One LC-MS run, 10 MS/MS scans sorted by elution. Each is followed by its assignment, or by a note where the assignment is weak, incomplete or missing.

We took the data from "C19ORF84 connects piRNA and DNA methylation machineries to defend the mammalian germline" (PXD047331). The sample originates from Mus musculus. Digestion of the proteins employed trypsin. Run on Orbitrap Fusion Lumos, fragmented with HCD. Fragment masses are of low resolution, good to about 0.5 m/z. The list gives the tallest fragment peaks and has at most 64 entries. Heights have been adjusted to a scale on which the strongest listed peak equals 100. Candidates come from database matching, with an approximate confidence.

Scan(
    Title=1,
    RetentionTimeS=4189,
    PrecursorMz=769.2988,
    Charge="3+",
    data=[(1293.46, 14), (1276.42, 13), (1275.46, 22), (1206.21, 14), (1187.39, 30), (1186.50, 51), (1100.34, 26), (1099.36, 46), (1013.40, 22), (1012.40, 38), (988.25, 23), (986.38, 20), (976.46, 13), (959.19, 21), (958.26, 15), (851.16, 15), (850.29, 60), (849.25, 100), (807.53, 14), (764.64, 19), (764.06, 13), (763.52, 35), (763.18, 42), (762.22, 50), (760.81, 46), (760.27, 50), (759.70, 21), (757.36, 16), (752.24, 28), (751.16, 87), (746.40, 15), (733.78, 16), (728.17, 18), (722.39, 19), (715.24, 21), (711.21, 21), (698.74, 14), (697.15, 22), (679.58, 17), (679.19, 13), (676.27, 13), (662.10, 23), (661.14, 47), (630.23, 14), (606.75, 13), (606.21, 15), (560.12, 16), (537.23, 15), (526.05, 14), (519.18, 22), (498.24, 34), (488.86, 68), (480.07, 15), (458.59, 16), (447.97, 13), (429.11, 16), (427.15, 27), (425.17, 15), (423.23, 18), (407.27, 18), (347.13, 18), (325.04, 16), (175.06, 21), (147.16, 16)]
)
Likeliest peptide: AQHTVC(cam)M(ox)DC(cam)SSYSTYC(cam)YR with an M+1 precursor (99%)
Calculated mass: 2303.8704 Da
Share of listed intensity explained: 43%
Cleavages seen: 11 of 17
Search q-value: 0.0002
Interpreted peaks: y6 849.25, y6 13C 850.29, y9 1186.50, y5 762.22, y4 661.14, y8 1099.36, y7 1012.40, y3 498.24, y9 13C 1187.39, y8 13C 1100.34, y4 13C 662.10, b6 697.15, b5-H2O 519.18, y7 13C 1013.40, y1 175.06, b8 959.19, b9^2+ 560.12, y6^2+ 425.17, y3-H2O or b8^2+ 480.07, b5 537.23, b11 1293.46, b10 1206.21, b6-H2O 679.19

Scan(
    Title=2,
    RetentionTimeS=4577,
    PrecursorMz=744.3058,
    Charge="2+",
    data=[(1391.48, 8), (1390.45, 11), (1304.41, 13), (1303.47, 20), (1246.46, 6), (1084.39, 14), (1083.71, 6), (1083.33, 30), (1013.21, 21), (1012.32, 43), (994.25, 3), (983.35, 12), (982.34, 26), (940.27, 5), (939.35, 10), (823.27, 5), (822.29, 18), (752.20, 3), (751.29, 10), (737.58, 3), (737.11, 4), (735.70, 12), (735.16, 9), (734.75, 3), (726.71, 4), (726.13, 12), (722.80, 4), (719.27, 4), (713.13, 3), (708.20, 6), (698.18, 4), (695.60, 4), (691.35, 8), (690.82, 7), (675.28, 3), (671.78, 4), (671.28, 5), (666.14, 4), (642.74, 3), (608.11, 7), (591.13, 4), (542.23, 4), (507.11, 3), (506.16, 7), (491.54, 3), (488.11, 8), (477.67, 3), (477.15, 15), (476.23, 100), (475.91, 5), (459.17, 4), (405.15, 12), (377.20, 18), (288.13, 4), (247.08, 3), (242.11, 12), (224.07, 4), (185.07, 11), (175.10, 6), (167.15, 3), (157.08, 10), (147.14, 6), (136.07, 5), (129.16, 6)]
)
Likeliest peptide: PSGYTC(cam)AC(cam)DPGFR (99%)
Calculated mass: 1486.5969 Da
Share of listed intensity explained: 74%
Cleavages seen: 10 of 12
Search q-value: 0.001
Interpreted peaks: y4 476.23, b9 1012.32, y9 1083.33, y8 982.34, b9 13C 1013.21, y11 1303.47, a4 377.20, y7 822.29, y4 13C 477.15, y11 13C 1304.41, b4 405.15, b3 242.11, y8 13C 983.35, y12 1390.45, b2 185.07, a2 or y1-H2O 157.08, y6 751.29, p-H2O^2+ 735.16, y12 13C 1391.48, b5-H2O 488.11, b5 506.16, y1 175.10, y10 1246.46, y7 13C 823.27, imm Y 136.07, b7-H2O 719.27, y4-NH3 459.17, y9^2+ 542.23, b3-H2O 224.07, y5 591.13, b6 666.14, b2-H2O 167.15, b9-H2O 994.25, y6 13C 752.20, b5 13C 507.11

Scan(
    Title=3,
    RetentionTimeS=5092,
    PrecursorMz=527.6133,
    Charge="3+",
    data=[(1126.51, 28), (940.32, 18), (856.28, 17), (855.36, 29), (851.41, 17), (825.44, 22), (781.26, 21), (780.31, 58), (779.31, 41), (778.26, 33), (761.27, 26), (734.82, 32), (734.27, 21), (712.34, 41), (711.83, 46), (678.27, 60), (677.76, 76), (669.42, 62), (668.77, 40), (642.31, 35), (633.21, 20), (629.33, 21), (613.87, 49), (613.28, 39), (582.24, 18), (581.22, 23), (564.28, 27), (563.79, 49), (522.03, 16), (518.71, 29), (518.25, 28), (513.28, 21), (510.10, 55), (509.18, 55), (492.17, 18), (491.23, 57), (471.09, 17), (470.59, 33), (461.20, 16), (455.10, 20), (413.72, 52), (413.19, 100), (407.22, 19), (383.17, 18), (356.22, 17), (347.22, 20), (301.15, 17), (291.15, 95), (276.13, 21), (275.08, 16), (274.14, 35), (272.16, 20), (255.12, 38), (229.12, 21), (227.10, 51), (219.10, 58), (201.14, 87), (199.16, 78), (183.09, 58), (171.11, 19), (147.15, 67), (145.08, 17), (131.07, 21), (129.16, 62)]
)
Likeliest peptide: ILEVN(deam)GVNVEGATHK (90%) / ILEVNGVN(deam)VEGATHK (10%)
The site of the modification is ambiguous.
Calculated mass: 1579.8206 Da
Share of listed intensity explained: 27%
Cleavages seen: 8 of 14
Interpreted peaks (best match): a2 199.16, y13^2+ 677.76, y1 147.15, y1-H2O 129.16, b2 227.10, y12^2+ 613.28, y6 642.31, b9^2+ 470.59, y14^2+ 734.82, y8 855.36, y11 1126.51, y11^2+ 564.28, y5 513.28, b4 455.10, y8 13C 856.28, b3 356.22

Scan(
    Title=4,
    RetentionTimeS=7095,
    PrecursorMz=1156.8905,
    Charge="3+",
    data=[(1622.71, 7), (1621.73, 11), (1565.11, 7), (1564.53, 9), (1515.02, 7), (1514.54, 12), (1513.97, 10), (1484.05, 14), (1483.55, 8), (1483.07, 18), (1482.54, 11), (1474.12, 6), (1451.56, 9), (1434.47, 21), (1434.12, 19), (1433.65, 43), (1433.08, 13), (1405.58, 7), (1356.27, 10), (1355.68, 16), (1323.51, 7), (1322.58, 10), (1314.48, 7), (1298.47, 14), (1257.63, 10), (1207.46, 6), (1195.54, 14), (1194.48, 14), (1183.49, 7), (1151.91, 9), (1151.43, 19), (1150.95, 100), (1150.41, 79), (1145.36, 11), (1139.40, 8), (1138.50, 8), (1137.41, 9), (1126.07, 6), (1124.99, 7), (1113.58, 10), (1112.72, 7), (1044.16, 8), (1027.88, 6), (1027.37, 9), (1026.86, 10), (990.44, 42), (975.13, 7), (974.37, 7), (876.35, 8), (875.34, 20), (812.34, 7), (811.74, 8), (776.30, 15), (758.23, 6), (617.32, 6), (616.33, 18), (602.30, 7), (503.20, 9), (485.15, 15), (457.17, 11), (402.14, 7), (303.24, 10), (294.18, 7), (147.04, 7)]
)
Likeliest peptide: EPLYVGVDDDKEVATVDGLEQ(deam)GYVVC(cam)PSEKR with an M+1 precursor (90%)
Calculated mass: 3466.6450 Da
Share of listed intensity explained: 43%
Cleavages seen: 17 of 30
Interpreted peaks: p-H2O^3+ 1150.41, y26^2+ 1433.65, y7 875.34, y27^2+ 1483.07, y5 616.33, y24^2+ 1355.68, y6 776.30, b4-H2O 485.15, y10 1194.48, y23^2+ 1298.47, y29^2+ 1621.73, y30^3+ 1113.58, y2 303.24, b4 503.20, y28^2+ 1564.53, y9 1137.41, y14^2+ 811.74, y9 13C 1138.50, y7 13C 876.35, y21^2+ 1183.49, b5 602.30, y8 974.37, y25^2+ 1405.58, y5 13C 617.32, y27-H2O^2+ 1474.12

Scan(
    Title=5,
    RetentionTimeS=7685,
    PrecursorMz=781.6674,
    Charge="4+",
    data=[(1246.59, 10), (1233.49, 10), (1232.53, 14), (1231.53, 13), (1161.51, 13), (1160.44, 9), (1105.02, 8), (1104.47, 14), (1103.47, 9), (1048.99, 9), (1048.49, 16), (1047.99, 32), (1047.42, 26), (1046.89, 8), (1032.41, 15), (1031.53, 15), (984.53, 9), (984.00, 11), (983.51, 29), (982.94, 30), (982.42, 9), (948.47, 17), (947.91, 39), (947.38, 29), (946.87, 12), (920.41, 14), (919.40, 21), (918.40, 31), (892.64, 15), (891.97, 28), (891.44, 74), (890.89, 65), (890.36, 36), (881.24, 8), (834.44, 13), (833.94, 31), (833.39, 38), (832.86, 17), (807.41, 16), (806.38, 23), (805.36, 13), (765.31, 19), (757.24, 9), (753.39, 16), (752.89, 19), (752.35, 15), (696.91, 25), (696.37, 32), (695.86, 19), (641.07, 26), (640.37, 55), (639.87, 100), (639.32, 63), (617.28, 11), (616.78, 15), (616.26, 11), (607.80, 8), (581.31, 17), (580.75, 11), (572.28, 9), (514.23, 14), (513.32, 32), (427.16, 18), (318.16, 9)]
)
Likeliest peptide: KDGSASGTTLLEALDC(cam)ILPPTR(cit)PTDKPLR (45%) / KDGSASGTTLLEALDC(cam)ILPPTRPTDKPLR with an M+1 precursor (15%) / KDGSASGTTLLEALDC(cam)ILPPTRPTDKPLR(cit) (5%)
Interpreted peaks (best match): y11^2+ 639.87, y15^2+ 890.89, y14^2+ 833.39, y4 513.32, y12^2+ 696.37, b10 918.40, y17^2+ 982.94, y16^2+ 947.38, y8 983.51, y18^2+ 1047.42, b10 13C 919.40, y13^2+ 752.89, b11 1031.53, y4 13C 514.23, b13 1231.53, b9 805.36, b12^2+ 580.75, b13^2+ 616.26, b12 or y20^2+ 1160.44, y19^2+ 1103.47

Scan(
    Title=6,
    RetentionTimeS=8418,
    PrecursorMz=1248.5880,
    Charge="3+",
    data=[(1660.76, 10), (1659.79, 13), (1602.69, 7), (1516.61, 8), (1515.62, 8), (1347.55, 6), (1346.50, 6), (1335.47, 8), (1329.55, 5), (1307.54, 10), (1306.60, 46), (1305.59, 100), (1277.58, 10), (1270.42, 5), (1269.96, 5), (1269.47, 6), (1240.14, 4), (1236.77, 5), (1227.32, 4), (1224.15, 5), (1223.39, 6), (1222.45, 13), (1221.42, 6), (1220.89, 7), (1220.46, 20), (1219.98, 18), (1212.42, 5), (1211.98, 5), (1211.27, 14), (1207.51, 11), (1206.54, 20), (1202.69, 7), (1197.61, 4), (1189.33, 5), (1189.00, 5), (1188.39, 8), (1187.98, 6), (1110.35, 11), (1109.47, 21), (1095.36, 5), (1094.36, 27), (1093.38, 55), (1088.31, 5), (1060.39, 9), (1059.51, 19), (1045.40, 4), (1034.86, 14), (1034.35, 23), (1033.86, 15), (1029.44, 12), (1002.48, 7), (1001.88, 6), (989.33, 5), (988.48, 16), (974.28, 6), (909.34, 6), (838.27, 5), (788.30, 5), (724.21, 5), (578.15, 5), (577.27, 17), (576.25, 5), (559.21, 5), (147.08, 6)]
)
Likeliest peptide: KIGYNPDTVAFVPISGWNGDNM(diox)LEPSANM(ox)PWFK (50%) / KIGYNPDTVAFVPISGW(diox)NGDNMLEPSANM(ox)PWFK (35%)
The site of the modification is ambiguous.
Interpreted peaks (best match): b12 1305.59, y9 1093.38, b12 13C 1306.60, y9 13C 1094.36, b11 1206.54, y21^2+ 1220.46, b10 1059.51, y4 577.27, b9 988.48, y17-H2O^2+ 1033.86, y21-H2O^2+ or y21-NH3^2+ 1211.27, y10 1222.45, b16 1659.79, b11 13C 1207.51, a12 1277.58, b16 13C 1660.76, b10 13C 1060.39, b14 1515.62, b14 13C 1516.61, y11 1335.47, b15 1602.69, y1 147.08, y7 909.34, y10 13C 1223.39, y22^2+ 1269.47, b5 576.25, y6 838.27, b9 13C 989.33, y4 13C 578.15, b7 788.30, y5 724.21

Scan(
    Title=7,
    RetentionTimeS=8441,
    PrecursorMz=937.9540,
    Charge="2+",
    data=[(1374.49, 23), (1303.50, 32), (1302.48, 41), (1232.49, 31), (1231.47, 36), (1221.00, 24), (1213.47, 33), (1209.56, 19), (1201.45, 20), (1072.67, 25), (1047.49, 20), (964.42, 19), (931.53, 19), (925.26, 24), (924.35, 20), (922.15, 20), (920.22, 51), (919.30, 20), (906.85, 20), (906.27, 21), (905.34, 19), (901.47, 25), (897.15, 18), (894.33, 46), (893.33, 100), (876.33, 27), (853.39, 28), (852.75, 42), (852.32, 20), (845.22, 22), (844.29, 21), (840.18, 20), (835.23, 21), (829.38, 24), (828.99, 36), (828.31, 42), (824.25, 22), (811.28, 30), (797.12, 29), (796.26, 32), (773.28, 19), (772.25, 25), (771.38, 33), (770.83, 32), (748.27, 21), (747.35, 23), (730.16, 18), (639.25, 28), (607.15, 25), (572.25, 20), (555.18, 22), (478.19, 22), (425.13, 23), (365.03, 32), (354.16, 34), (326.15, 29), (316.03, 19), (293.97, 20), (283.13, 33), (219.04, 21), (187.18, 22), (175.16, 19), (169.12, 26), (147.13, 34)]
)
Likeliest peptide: AFPANAAC(cam)FLGFEIAM(ox)K with an M+1 precursor (99%)
Calculated mass: 1872.8903 Da
Share of listed intensity explained: 26%
Cleavages seen: 11 of 16
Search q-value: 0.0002
Interpreted peaks: y15^2+ 828.31, y11 1302.48, y10 1231.47, y1 147.13, y3 365.03, y11 13C 1303.50, y10 13C 1232.49, y7 811.28, y5 607.15, y4 478.19, b6-NH3 555.18, b2 219.04, b6 572.25, y8 924.35, y2 293.97, b3 316.03

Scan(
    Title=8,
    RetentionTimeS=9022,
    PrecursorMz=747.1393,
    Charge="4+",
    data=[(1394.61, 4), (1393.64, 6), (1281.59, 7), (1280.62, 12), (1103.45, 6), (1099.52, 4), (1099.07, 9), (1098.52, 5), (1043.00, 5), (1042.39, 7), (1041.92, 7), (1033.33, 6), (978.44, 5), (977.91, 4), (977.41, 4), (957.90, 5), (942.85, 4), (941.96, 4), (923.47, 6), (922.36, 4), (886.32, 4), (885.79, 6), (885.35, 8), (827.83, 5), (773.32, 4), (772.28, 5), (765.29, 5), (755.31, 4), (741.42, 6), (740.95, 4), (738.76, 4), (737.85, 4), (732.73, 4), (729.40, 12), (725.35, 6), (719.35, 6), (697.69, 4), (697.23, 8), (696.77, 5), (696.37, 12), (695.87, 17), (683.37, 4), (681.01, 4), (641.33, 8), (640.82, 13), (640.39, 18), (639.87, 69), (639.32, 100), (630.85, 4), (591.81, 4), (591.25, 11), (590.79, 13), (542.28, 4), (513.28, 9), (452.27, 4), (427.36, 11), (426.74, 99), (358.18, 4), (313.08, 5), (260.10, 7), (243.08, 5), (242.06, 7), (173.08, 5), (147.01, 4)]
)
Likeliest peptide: DGSASGTTLLEALDC(triox)ILPPTRPTDKPLR (85%)
Calculated mass: 2984.5125 Da
Share of listed intensity explained: 33%
Cleavages seen: 10 of 27
Interpreted peaks: y11^2+ 639.32, y12^2+ 695.87, y15^3+ or y10^2+ 590.79, y6 729.40, y4 513.28, y19^2+ 1099.07, y15^2+ or b10-H2O 885.35, b3-H2O 242.06, b3 260.10, b12 1103.45, b2 173.08, b9-H2O 772.28, b4-H2O 313.08, y16^2+ 941.96, y17^2+ 977.41, y9^2+ 542.28

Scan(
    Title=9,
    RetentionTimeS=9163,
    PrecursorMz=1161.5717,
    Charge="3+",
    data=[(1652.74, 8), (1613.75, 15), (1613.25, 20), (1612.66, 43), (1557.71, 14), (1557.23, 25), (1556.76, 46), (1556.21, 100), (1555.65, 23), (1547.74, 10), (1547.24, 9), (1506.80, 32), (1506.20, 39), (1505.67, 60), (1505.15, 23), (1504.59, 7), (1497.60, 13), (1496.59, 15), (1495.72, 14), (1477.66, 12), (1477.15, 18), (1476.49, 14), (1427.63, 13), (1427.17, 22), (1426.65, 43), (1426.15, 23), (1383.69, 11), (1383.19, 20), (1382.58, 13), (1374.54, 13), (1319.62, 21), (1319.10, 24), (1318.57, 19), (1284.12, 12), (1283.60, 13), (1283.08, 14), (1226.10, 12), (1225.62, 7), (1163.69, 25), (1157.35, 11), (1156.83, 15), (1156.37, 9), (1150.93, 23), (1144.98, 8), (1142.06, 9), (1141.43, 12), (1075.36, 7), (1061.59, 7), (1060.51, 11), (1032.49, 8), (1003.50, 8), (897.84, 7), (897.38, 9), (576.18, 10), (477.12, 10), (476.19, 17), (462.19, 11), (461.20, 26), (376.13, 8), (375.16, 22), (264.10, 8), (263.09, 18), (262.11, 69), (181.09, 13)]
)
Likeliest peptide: NM(ox)ITGTSQADC(cam)AVLIVAAGVGEFEAGISKN(deam)GQTR (35%)
Interpreted peaks: b2 262.11, y4 461.20, b3 375.16, b4 476.19, b24^2+ 1226.10, y5 576.18, y18^2+ 897.38, y23^2+ 1144.98, y10 1032.49, b3 13C 376.13, y30^2+ 1504.59

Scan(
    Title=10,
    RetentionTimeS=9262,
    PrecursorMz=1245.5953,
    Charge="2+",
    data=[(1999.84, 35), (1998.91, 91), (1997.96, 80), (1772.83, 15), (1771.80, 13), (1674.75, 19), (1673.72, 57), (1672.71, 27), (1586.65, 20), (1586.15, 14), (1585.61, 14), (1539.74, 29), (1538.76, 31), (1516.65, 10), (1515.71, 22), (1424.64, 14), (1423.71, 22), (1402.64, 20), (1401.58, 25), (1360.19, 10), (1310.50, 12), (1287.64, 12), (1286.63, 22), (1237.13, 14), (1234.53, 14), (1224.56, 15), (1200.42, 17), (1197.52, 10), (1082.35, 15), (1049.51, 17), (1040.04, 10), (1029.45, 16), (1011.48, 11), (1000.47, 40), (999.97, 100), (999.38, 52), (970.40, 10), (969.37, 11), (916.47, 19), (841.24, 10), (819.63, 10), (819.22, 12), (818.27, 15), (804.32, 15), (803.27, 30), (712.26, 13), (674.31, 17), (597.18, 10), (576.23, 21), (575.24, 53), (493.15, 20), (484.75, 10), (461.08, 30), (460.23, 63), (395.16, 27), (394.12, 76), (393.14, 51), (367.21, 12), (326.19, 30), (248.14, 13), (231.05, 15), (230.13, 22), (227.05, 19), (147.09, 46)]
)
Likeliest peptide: DN(deam)YVPEVSALDQEIIEVDPDTK (80%) / DNYVPEVSALDQ(deam)EIIEVDPDTK (10%)
The site of the modification is ambiguous.
Interpreted peaks (best match): y18^2+ 999.97, y18 13C 1998.91, y18 1997.96, b3 394.12, y4 460.23, y5 575.24, y1 147.09, y7 803.27, b3 13C 395.16, y15 1672.71, y12 1401.58, y2-H2O 230.13, y11 1286.63, y5 13C 576.23, y12 13C 1402.64, b4 493.15, y8 916.47, y19^2+ 1049.51, y6 674.31, y9 1029.45, y16 13C 1772.83, y7 13C 804.32, b2 231.05, b7 818.27, y16 1771.80, y2 248.14, y11 13C 1287.64, y9-H2O 1011.48, y19-H2O^2+ 1040.04